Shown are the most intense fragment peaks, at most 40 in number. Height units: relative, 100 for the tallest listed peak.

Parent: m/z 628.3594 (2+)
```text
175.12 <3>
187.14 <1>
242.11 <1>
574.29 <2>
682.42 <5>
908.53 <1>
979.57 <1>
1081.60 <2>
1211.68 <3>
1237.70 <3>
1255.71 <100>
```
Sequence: STAASRPPVTLR - low, 60%
What each peak is:
  1255.71 parent
  682.42 y6
  175.12 y1
  574.29 b6
  1081.60 b11
  908.53 y8-NH3
  979.57 y9-NH3
  242.11 b3-H2O

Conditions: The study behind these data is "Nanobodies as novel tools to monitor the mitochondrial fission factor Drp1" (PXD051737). The sample derives from Homo sapiens. Experimental condition: strain: U2OS; material: cell lysate pull-down (bound fraction); extract: nanotrap immunoprecipitation. For digestion, trypsin was used. Acquisition instrument: Q Exactive HF. Fragments with a clear isotope pattern were recalculated as singly charged ions.